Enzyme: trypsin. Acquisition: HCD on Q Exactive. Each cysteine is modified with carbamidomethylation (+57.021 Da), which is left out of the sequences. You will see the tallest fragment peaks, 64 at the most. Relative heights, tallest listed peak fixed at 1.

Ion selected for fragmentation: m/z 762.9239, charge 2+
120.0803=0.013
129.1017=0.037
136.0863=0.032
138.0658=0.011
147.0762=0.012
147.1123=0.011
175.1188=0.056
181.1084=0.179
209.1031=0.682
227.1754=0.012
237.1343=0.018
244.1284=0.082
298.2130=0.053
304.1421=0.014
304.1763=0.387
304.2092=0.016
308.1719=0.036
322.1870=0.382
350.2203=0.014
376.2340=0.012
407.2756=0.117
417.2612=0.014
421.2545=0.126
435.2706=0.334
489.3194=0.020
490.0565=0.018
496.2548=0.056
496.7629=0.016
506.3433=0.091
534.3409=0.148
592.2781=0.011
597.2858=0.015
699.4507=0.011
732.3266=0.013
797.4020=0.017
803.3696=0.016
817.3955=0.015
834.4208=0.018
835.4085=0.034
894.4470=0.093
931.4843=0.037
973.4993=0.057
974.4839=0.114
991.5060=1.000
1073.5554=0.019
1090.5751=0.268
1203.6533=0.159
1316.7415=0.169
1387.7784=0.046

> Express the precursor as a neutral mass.
Using (m/z − 1.00728) × 2, the mass is 1523.833 Da.

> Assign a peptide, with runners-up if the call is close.
HALIVPPSLGGHGNR
Assignment confidence: 0.99

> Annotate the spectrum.
y1+	175.1188
y6+	597.2858
y8+	797.4020
y9+	894.4470
y10+	991.5060
y10++	496.2548
y11+	1090.5751
y12+	1203.6533
y13+	1316.7415
y14+	1387.7784
b2+	209.1031
b3+	322.1870
b4+	435.2706
b5+	534.3409
y10-H2O+	973.4993
y10-NH3+	974.4839
y11-NH3+	1073.5554
b3-H2O+	304.1763
b4-H2O+	417.2612
a2+	181.1084
a4+	407.2756
a5+	506.3433
int LI	227.1754
int ALI	298.2130

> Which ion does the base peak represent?
The peak at m/z 991.5060 is y10+: the last 10 residues (PPSLGGHGNR), charge 1+.

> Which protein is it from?
Cellulose synthase A catalytic subunit 6 [UDP-forming] (CESA6, Q94JQ6), residues 169 to 183; it is shared, with other genes numbering 2.

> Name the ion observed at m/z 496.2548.
m/z 496.2548 = y10++; the last 10 residues (PPSLGGHGNR), charge 2+.

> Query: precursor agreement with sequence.
Theory gives m/z 762.9233; the error is then +0.8 ppm.